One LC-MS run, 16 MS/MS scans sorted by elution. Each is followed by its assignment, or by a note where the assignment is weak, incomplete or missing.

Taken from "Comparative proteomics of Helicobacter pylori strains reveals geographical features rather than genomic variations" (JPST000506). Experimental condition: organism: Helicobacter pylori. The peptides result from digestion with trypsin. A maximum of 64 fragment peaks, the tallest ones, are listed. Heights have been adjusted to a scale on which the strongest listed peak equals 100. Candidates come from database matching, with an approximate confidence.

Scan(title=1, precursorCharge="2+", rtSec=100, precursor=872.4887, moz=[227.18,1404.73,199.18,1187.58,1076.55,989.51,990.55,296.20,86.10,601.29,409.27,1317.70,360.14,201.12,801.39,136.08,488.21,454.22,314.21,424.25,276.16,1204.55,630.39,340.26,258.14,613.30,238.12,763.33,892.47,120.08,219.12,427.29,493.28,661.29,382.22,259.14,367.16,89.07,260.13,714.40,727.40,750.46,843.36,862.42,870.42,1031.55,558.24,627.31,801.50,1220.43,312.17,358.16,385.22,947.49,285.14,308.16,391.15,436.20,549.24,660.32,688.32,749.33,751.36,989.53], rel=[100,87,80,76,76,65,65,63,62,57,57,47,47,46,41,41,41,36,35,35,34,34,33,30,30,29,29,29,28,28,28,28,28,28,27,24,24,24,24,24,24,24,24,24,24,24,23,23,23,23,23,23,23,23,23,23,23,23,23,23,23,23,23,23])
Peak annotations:
y2	276.16
y5	630.39
y7	892.47
y8	989.53
y9	1076.55
y11	1317.70
y12	1404.73
b2	227.18
b3	340.26
b4	427.29
y2-H2O	258.14
y6-H2O	727.40
y10-NH3	1187.58
b4-H2O	409.27
a2	199.18
internal LLS	314.21
internal PFN(deam)QL	601.29
imm(F)	120.08
What it could be:
1) ILLSLQSPFN(deam)QLIEK	good, 90%
Error: -10.9 ppm
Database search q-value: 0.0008
Protein's organism: Helicobacter pylori
Order not shown by the fragments: L5-Q6, F9-N10, Q11-I13, E14-K15

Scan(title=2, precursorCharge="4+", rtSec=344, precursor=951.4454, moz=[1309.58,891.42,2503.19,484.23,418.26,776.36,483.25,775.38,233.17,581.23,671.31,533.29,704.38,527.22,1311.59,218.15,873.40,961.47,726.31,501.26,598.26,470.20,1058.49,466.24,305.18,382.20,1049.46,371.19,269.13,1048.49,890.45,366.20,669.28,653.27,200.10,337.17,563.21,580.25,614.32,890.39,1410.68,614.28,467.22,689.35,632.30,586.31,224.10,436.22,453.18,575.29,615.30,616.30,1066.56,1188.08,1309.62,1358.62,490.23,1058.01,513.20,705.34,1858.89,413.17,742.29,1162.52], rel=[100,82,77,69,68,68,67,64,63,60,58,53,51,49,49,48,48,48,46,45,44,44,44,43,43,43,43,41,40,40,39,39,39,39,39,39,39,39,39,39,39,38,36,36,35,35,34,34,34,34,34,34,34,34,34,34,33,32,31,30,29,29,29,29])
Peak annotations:
y2	218.15
y3	305.18
y4	418.26
y5	533.29
y7	705.34
y8	776.36
y10	961.47
y11	1048.49
y12	1162.52
y13	1309.62
y21²⁺	1058.01
y23²⁺	1188.08
y25	2503.19
b2	200.10
b5	501.26
b6	632.30
b9	873.40
y21-NH3²⁺	1049.46
b3-H2O	269.13
b4-H2O	382.20
b5-H2O	483.25
b5-NH3	484.23
b7-H2O	671.31
internal LDAA	371.19
internal PSGNG	413.17
internal AQHV	436.22
What it could be:
1) QASITMGPSGNGGAAGAFLDAALAQHVFNSANAGN(deam)DLSAK	good, 85%
Error: -12.9 ppm
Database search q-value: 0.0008
Order not shown by the fragments: Q1-A2, S3-T5, G7-S9, G10-A15, G16-A17, F18-L19, D20-V27, A31-N32, G34-N35, A39-K40

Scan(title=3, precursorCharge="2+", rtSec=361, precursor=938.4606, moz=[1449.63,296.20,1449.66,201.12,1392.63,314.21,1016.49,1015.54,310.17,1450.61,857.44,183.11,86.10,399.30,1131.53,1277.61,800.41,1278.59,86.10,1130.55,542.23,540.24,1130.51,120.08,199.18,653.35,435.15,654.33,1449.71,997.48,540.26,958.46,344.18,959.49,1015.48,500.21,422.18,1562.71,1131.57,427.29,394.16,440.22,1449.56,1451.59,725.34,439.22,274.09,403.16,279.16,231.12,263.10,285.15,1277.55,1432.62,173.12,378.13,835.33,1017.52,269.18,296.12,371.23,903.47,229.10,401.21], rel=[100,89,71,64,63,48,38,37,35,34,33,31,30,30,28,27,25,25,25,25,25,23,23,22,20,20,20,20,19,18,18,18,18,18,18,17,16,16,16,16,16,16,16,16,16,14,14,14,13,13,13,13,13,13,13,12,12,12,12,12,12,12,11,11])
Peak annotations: none made
What it could be: no peptide assigned

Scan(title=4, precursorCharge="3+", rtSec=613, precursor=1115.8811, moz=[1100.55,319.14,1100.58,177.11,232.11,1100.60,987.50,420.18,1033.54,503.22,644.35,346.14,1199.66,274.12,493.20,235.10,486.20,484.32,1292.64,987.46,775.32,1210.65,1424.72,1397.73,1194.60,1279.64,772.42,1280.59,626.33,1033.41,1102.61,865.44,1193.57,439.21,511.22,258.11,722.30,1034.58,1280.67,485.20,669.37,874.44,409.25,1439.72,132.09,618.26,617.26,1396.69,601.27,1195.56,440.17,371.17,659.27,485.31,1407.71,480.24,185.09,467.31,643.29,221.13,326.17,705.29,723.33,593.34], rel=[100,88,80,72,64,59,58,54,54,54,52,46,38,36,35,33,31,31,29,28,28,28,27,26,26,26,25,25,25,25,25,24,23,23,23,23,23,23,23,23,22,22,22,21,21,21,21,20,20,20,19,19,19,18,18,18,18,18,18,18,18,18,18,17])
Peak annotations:
y4	484.32
y5	644.35
y6	772.42
y8	987.50
y9	1100.58
y10	1199.66
y4-NH3	467.31
a2	235.10
What it could be:
1) FDITNNAEQLLNQAANIM(ox)QVLNTQC(cam)PLVR at M+1	speculative, 20%
2) FDITNNAEQLLN(deam)QAANIM(ox)QVLNTQC(cam)PLVR	speculative, 10%
3) FDITNNAEQLLNQAAN(deam)IM(ox)QVLNTQC(cam)PLVR	speculative, 10%
4) FDITN(deam)NAEQLLNQAANIM(ox)QVLNTQC(cam)PLVR	speculative, 5%
The 1 Da shift has two readings: isotope or deamidation.

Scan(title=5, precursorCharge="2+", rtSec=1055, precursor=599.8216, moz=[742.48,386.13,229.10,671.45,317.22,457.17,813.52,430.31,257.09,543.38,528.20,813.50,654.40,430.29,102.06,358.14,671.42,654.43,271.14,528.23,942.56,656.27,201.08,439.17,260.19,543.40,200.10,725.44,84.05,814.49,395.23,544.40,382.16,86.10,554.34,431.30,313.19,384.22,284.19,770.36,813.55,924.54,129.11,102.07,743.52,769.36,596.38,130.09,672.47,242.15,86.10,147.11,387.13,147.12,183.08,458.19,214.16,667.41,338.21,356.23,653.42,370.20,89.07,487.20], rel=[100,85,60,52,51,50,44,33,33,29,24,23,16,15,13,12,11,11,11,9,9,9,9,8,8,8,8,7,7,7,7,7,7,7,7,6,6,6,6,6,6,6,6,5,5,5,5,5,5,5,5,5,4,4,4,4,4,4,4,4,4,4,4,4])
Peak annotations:
y2	260.19
y3	317.22
y4	430.31
y5	543.38
y6	671.45
y7	742.48
y8	813.52
y9	942.56
b2	257.09
b3	386.13
b4	457.17
b5	528.20
b6	656.27
b7	769.36
y1-NH3	130.09
y7-NH3	725.44
y9-H2O	924.54
b4-H2O	439.17
a2	229.10
a3	358.14
internal EA-H2O	183.08
internal AQ	200.10
internal EA	201.08
internal AAQ	271.14
internal ILG	284.19
imm(L/I)	86.10
What it could be:
1) C(pyrocam)LEAAQILGLK	fair, 75%

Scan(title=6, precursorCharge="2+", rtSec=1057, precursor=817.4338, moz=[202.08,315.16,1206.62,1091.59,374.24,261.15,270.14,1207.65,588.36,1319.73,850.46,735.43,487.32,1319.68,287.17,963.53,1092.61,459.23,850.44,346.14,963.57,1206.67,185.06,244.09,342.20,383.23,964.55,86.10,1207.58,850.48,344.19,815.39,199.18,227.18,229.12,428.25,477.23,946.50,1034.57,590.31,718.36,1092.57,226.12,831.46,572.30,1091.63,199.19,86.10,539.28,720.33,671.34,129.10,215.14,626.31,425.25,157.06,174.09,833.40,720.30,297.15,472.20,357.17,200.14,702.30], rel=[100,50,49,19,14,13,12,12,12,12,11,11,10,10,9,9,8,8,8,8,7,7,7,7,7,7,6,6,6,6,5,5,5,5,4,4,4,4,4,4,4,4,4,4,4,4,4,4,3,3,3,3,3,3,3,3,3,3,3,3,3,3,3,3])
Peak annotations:
y2	261.15
y3	374.24
y4	487.32
y5	588.36
y6	735.43
y7	850.46
y8	963.57
y9	1034.57
y10	1091.63
y11	1206.62
y12	1319.73
b2	202.08
b3	315.16
b4	428.25
b7	671.34
y1-H2O	129.10
y8-NH3	946.50
b2-NH3	185.06
b3-H2O	297.15
a2	174.09
a3	287.17
internal LL	227.18
internal LLD	342.20
imm(L/I)	86.10
What it could be:
1) SNLLDGALDFTLLNK	firm, 99%
Error: -11.8 ppm
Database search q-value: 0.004
Order not shown by the fragments: S1-N2, N14-K15

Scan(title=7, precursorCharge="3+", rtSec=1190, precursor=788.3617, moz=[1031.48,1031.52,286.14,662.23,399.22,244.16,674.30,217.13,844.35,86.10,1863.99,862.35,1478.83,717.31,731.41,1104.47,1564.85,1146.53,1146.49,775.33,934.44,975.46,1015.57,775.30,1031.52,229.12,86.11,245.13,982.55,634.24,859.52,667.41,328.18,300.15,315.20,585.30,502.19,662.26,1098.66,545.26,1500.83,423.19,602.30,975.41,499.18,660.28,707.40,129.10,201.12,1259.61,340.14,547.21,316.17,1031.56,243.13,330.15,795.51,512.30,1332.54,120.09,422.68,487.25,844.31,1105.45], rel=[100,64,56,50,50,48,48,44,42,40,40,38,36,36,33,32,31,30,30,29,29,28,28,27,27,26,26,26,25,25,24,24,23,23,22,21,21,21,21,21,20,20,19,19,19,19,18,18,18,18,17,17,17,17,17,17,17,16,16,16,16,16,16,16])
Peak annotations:
y2	244.16
y3	315.20
y5	545.26
y6	674.30
y8	934.44
y9	1031.52
y10	1146.53
y11	1259.61
b5	499.18
b6	662.23
b7	775.33
b8	862.35
b9	975.46
b10	1104.47
y1-H2O	129.10
b8-H2O	844.35
a6	634.24
internal PNN(deam)GY	547.21
internal PFLEDD	717.31
What it could be:
1) DPNN(deam)GYISLEIDPFLEDDAPK	fair, 80%
2) DPN(deam)NGYISLEIDPFLEDDAPK	speculative, 15%
The site of the modification is ambiguous.
Protein's organism: Helicobacter pylori

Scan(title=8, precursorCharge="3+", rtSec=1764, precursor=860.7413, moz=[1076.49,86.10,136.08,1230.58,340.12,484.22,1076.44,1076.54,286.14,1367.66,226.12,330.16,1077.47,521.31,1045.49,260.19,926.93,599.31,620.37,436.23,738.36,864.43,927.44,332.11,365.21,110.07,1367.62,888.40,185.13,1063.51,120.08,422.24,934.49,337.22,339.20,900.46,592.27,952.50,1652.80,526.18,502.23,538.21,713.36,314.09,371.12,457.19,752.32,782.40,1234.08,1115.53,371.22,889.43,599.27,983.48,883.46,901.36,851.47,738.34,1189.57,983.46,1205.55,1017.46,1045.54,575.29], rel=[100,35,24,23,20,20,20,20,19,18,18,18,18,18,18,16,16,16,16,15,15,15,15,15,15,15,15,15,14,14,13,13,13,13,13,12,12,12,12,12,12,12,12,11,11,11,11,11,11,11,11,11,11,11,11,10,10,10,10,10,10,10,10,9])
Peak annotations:
y2	260.19
y5	575.29
y6	738.36
y8	952.50
y10	1230.58
y13	1652.80
y15²⁺	926.93
y16²⁺	983.48
y20²⁺	1205.55
y21²⁺	1234.08
b3	286.14
y3-H2O	371.22
y8-H2O	934.49
internal TDL	330.16
internal DTD	332.11
imm(L/I)	86.10
imm(H)	110.07
imm(Y)	136.08
What it could be:
1) LGDTDLIAEVEH(cam)DYTIYGEELK	speculative, 15%
2) LGDTDLIAEVE(cam)HDYTIYGEELK	speculative, 15%
3) LGDTDLIAE(cam)VEHDYTIYGEELK	speculative, 10%
The site of the modification is ambiguous.

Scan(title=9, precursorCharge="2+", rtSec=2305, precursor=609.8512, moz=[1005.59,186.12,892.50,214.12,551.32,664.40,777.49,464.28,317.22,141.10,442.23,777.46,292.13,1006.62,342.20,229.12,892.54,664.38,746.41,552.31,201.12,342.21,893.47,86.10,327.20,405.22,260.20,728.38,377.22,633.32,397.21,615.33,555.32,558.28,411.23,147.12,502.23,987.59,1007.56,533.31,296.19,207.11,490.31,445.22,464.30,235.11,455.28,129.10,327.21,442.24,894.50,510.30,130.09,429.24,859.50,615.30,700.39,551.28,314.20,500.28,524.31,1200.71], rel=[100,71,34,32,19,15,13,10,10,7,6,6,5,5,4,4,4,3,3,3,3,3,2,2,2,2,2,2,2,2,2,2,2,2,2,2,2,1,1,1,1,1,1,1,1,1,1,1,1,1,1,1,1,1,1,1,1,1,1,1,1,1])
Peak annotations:
y1	147.12
y2	260.20
y3	317.22
y4	464.28
y5	551.32
y6	664.40
y7	777.49
y8	892.50
y9	1005.59
b2	214.12
b3	327.20
b4	442.23
b5	555.32
y1-H2O	129.10
y1-NH3	130.09
y5-H2O	533.31
y9-H2O	987.59
a2	186.12
internal LS	201.12
internal SF-CO	207.11
internal LD	229.12
internal SF	235.11
internal SFG	292.13
internal LLS-H2O	296.19
internal LLS	314.20
What it could be:
1) (cam)-GVLDLLSFGLK	fair, 65%

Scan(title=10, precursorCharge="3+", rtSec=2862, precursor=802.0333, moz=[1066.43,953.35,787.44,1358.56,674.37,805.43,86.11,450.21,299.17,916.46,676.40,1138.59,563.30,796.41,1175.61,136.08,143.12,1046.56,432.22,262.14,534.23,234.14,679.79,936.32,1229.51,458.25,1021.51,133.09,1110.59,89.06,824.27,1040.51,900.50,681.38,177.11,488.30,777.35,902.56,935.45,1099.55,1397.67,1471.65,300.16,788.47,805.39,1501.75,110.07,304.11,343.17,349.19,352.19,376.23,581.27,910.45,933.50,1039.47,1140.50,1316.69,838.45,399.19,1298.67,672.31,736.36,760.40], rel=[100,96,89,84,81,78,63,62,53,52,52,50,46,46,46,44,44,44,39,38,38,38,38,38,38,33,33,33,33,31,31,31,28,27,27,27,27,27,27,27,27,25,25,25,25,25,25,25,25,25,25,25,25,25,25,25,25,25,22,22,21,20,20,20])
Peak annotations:
y4	450.21
y5	563.30
y6	676.40
y7	805.43
y8	933.50
y9	1046.56
y10	1175.61
b8	953.35
b9	1066.43
b10	1229.51
b11	1358.56
b11²⁺	679.79
b12	1471.65
y8-NH3	916.46
y8-H2O²⁺	458.25
y17-H2O²⁺	1021.51
b8-NH3	936.32
internal TN(deam)S	304.11
imm(H)	110.07
imm(Y)	136.08
What it could be:
1) NDDNIDHEIYELQEILTN(deam)SK	good, 90%
Error: -12.3 ppm
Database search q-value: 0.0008
Order not shown by the fragments: N1-E8, T17-K20

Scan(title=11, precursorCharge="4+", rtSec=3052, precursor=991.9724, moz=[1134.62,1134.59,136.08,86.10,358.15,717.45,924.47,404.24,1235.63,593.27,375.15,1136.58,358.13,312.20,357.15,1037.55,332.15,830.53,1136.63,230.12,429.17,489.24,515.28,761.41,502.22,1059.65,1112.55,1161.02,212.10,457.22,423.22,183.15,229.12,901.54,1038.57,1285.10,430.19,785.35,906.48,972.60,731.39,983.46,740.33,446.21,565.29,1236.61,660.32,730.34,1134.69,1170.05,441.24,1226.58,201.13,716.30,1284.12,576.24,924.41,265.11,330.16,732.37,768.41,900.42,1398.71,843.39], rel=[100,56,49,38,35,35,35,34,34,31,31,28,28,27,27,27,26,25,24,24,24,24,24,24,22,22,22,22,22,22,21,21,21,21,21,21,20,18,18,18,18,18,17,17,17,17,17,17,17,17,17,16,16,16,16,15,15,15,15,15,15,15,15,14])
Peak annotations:
y7	761.41
y8	924.47
y9	1037.55
y10	1134.62
y11	1235.63
y12	1398.71
b2	212.10
b5	593.27
b6	740.33
b15²⁺	900.42
b19²⁺	1112.55
b20²⁺	1170.05
b21²⁺	1226.58
b22²⁺	1284.12
y5-H2O	515.28
b3-H2O	357.15
b4-NH3	429.17
b5-NH3	576.24
internal IEPT	441.24
internal PLYD	489.24
What it could be:
1) NPYAFFQN(deam)HTQAHIEPTILDLDYTPLYDLESGIK	tentative, 60%
2) NPYAFFQNHTQ(deam)AHIEPTILDLDYTPLYDLESGIK	speculative, 15%
3) NPYAFFQ(deam)NHTQAHIEPTILDLDYTPLYDLESGIK	speculative, 10%
The site of the modification is ambiguous.
Protein's organism: Helicobacter pylori

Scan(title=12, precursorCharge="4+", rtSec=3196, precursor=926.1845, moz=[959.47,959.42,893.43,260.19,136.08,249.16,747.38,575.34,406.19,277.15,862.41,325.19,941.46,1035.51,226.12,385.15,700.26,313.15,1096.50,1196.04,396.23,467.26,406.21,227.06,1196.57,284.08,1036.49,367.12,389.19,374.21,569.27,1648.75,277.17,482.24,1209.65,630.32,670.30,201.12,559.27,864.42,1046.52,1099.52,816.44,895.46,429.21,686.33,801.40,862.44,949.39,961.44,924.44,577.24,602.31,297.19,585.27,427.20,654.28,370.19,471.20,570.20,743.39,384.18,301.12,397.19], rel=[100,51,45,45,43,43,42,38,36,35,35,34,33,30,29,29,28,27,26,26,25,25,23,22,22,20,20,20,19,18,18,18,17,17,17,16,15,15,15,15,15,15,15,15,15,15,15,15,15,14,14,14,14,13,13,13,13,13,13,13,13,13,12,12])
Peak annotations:
y2	260.19
y5	575.34
y7	747.38
y8	862.41
y9	959.47
y10	1096.50
y14	1648.75
y22²⁺	1196.04
y30³⁺	1099.52
b2	277.15
b3	406.19
b4	569.27
b7	893.43
b9	1035.51
y9-H2O	941.46
a2	249.16
internal PQVAA	467.26
internal PQVAAY	630.32
imm(Y)	136.08
What it could be:
1) YLEYPQVAAYLGQDGTNAVEFYLHPN(deam)GDISDLK	good, 90%
Error: -13.1 ppm
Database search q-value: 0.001
Order not shown by the fragments: Y1-L2, P5-V7, Y10-L11, G12-V19, E20-L23, G27-D28, I29-D31, L32-K33

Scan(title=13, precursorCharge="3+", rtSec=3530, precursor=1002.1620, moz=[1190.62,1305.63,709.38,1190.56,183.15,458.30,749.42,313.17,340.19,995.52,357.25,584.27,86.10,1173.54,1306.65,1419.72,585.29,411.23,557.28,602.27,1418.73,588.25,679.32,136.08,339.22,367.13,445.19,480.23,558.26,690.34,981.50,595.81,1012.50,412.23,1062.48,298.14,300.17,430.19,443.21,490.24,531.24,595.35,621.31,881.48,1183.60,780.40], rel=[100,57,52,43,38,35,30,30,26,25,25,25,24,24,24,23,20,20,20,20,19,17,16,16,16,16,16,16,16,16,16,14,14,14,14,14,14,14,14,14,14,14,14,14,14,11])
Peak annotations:
y3	357.25
y4	458.30
y6	749.42
y10	1190.62
y10²⁺	595.81
y11	1305.63
y12	1418.73
b4	430.19
b5	531.24
b6	602.27
b10	1012.50
b3-H2O	298.14
b6-H2O	584.27
What it could be:
1) N(deam)SINTAPLEALNAYLLDPNTEYQTPLK	tentative, 60%
2) N(deam)SINTAPLEALNAYLIDPNTEYQTPLK	speculative, 15%
3) NSIN(deam)TAPLEALNAYLLDPNTEYQTPLK	speculative, 10%

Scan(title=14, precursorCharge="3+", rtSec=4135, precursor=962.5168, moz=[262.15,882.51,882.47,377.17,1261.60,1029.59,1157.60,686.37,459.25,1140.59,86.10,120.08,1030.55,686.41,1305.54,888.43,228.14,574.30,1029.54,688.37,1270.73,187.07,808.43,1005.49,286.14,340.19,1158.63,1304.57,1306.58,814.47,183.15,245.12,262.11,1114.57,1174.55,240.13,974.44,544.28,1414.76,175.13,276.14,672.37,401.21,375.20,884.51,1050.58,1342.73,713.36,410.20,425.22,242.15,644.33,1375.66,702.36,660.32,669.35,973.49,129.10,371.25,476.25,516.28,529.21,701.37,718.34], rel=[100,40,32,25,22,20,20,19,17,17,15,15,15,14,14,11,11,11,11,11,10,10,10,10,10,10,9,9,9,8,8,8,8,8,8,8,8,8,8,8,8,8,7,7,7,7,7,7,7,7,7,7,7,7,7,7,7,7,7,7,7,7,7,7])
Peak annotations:
y2	262.15
y3	377.17
y4	476.25
y6	686.37
y8	882.51
y9	1029.59
y11	1270.73
y27²⁺	1414.76
b12	1114.57
b13	1261.60
b17²⁺	808.43
y2-NH3	245.12
y6-NH3	669.35
y10-NH3	1140.59
internal PIE	340.19
internal PIEGF	544.28
imm(F)	120.08
What it could be:
1) GSIGSMGKPIEGFLVAAIQFPVPIVN(deam)SR	good, 90%
Error: -8.1 ppm
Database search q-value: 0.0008
Protein's organism: Helicobacter pylori
Order not shown by the fragments: S2-G12, L14-A17, I18-Q19, P21-V22, P23-I24, S27-R28

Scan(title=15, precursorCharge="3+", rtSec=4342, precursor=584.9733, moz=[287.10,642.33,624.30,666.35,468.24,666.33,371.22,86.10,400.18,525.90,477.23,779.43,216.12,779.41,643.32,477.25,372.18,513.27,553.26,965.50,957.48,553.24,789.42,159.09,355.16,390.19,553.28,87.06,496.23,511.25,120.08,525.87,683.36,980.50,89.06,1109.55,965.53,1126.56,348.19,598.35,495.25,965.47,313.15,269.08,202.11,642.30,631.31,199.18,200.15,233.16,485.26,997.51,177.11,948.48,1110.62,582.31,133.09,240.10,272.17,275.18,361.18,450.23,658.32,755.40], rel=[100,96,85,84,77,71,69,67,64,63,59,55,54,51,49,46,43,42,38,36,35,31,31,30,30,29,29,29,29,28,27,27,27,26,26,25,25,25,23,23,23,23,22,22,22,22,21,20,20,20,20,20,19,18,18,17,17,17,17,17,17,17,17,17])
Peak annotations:
y3	348.19
y4	495.25
y5	642.33
y6	755.40
y8	957.48
b3	287.10
b4	400.18
b5	513.27
b7	683.36
y4-H2O	477.25
y5-H2O	624.30
y5-NH3²⁺	313.15
y10-H2O	1109.55
b3-H2O	269.08
b7-NH3	666.35
b8-NH3	779.43
b10-H2O	980.50
a4	372.18
What it could be:
1) DGNLIIGLSN(deam)IFFSNK	good, 90%
2) DGNLIIGLSNIFFSNK at M+1	speculative, 5%
The 1 Da shift has two readings: isotope or deamidation.
Error: -6.5 ppm
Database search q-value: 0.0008
Order not shown by the fragments: D1-N3, I6-G7, S9-N10, S14-K16

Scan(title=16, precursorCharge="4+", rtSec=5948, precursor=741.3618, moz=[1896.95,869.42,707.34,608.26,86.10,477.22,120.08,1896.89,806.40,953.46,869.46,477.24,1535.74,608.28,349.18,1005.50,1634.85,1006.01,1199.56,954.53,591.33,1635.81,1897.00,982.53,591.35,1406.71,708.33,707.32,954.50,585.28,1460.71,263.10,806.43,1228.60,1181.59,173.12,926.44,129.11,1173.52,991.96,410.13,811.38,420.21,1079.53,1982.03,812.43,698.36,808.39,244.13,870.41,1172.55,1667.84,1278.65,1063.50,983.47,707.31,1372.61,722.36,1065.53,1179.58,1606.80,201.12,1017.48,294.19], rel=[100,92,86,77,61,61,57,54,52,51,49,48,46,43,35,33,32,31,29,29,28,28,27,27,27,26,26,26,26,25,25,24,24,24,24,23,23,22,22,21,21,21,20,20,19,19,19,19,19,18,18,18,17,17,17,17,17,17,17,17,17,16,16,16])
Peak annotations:
y10	1065.53
b13	1406.71
b14	1535.74
b17	1896.89
b18²⁺	1005.50
y17-NH3²⁺	926.44
a2	201.12
What it could be:
1) IDKPAAEPDRVVDEVFDLFVAMGANDK at M+1	speculative, 30%